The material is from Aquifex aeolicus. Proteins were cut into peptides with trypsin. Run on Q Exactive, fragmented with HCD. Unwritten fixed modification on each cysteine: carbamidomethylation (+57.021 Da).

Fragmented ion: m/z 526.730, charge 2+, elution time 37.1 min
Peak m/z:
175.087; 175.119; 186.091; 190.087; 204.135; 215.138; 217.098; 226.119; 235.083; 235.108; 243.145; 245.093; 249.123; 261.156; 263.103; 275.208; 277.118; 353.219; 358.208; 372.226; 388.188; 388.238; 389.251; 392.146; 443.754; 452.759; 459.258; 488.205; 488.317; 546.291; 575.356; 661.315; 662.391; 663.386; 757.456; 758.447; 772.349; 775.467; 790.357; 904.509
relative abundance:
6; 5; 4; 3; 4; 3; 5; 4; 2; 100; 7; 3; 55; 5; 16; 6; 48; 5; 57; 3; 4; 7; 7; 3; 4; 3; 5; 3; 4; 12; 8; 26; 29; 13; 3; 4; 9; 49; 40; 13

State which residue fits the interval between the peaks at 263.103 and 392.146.
The gap equals 129.043 and corresponds to glutamate (E), which has a residue mass of 129.043.

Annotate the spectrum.
mz,ion
204.135,y2
261.156,y3
358.208,y4
459.258,y5
546.291,y6
661.315,y7
790.357,y8
263.103,b2
392.146,b3
243.145,y3-H2O
772.349,y8-H2O
245.093,b2-H2O
235.108,a2

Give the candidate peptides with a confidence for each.
DFEDSTPGGK
Confidence in the match: very strong
Likely interfering peptide: FELSSVNKK/2 at m/z 526.29, with y2 275.208, b2 277.118, y3 389.251, y4 488.317, y5 575.356, y7 775.467, y8 904.509